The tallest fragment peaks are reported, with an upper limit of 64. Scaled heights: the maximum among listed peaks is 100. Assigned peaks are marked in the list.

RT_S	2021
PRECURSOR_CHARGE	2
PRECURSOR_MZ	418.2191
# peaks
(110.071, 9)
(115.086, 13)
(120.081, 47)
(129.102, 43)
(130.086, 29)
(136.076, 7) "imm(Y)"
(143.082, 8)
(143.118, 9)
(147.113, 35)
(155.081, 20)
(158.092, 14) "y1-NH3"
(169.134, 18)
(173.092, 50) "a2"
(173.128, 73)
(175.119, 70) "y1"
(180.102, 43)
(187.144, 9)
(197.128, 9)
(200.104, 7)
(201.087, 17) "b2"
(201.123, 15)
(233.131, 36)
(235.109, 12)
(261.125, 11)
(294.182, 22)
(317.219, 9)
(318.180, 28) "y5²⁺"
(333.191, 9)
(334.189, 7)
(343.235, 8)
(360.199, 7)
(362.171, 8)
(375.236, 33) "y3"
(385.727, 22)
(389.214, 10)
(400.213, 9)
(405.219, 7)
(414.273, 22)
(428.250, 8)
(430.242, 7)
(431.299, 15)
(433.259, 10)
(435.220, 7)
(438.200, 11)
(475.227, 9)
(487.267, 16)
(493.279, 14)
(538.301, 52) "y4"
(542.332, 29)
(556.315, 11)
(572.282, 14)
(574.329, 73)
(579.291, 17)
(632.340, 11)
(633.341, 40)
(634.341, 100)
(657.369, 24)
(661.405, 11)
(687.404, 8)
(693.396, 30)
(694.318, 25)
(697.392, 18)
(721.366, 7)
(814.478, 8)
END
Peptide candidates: {"AEPYTVR": "90%"}
Elemental formula: C37H58N10O12
Calculated mass: 834.4236 Da
Mass error: +0.1 ppm
Taxon: Mycobacterium tuberculosis
Neutral mass: 834.424 Da
Residues the ladder does not order: A1-E2, T5-V6

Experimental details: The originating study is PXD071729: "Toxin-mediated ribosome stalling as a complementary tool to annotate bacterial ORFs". Derived from Mycobacterium tuberculosis H37Rv. Digestion enzyme: trypsin. The peptides were measured on Orbitrap Eclipse.